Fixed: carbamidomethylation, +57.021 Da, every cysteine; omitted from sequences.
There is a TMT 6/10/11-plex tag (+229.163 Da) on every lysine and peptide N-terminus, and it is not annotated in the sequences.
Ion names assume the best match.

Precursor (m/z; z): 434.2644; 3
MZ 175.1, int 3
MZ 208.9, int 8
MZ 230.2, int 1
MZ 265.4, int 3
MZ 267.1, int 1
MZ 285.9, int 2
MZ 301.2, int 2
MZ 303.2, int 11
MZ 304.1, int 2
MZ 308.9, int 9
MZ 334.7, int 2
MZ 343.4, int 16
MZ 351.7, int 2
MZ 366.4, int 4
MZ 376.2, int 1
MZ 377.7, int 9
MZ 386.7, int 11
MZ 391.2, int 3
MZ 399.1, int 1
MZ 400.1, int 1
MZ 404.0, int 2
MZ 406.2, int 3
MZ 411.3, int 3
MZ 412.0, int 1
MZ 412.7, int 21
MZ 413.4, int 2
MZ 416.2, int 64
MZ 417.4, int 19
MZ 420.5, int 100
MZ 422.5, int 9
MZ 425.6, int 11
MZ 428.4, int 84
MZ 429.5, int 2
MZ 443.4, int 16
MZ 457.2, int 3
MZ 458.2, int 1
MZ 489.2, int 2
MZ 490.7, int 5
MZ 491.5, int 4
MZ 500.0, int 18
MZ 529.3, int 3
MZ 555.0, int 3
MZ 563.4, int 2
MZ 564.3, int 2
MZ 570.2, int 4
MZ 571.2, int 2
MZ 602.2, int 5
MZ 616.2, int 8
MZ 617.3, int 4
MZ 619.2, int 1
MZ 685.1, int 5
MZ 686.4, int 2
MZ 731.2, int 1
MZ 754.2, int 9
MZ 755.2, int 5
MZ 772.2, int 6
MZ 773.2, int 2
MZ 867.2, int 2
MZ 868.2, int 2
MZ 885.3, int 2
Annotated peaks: 428.4 is prec-H2O+++; 416.2 is y3; 417.4 is y3 13C; 500.0 is b7++; 343.4 is b4++; 443.4 is b6++; 303.2 is y2; 386.7 is b5++; 422.5 is y7++; 308.9 is y5++; 754.2 is b5-H2O; 377.7 is b5-H2O++; 208.9 is y3++; 616.2 is y5; 772.2 is b5; 490.7 is b7-H2O++; 685.1 is b4; 755.2 is b5-H2O 13C; 570.2 is b3; 617.3 is y5 13C; 457.2 is b2; 529.3 is y4; 175.1 is y1; 773.2 is b5 13C; 458.2 is b2 13C
Proposed peptide: LNIDSIIQR
ID confidence: 99%
Mods: only the fixed ones | Chemical formula: C54[13C]4H102N15[15N]O17 | Precursor error: +0.0 ppm | Matched intensity: 62% | Bond coverage: 7 of 8 | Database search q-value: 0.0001 | Protein: Serine/threonine-protein phosphatase PP1-gamma catalytic subunit (Ppp1cc, P63087) | Position in protein: 7-15

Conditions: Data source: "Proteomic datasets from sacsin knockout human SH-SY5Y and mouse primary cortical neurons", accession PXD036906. The sample was obtained from Mus musculus. The digesting enzyme was trypsin. The technique used to fragment the peptides was CID. MS2 resolution: low (0.5 m/z tolerance).